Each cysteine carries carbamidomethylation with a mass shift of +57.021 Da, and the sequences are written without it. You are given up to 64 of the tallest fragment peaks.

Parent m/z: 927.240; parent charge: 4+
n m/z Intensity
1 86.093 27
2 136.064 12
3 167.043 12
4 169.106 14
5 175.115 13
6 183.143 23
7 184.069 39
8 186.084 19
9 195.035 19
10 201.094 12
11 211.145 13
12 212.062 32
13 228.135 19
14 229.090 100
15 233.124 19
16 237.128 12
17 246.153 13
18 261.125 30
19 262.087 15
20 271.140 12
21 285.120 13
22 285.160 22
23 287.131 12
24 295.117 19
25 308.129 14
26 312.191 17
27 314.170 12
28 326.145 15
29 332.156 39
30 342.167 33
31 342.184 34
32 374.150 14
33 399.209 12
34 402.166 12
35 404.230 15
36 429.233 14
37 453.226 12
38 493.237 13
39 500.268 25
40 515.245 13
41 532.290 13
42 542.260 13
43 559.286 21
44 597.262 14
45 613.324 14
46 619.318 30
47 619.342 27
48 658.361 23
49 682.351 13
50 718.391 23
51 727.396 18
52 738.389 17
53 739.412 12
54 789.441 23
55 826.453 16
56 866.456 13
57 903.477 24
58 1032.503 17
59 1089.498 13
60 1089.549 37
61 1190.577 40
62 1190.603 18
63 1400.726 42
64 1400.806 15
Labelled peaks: y2 +AR (246.153), y4 +AS (404.230), y5 +Q (532.290), y6 +S (619.318), y7 +V (718.391), y8 +A (789.441), y9 +N (903.477), y10 +E (1032.503), y11 +G (1089.549), y12 +T (1190.577), y14 +PI (1400.726), b2 +NN (229.090), b3 +I (342.184), b5-NH3 (493.237), internal-NVG (271.140), internal-VGQ (285.160), internal-TGEN (402.166), internal-PYALNV (658.361)
Leading candidate: NNIPAPYALNVGQVLQVGNASGQPITGENAVSQASAR - probable
Elemental formula: C158H257N49O54; Bond coverage: 13 of 36; Observed mass: 3704.931 Da; Order taken from the database: P4-Q23, P24-I25, A34-S35, A36-R37

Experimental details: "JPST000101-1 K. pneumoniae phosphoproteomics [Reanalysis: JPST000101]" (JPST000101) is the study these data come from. The specimen is from Klebsiella pneumoniae. The digestion used trypsin. The peptides were measured on TripleTOF 5600.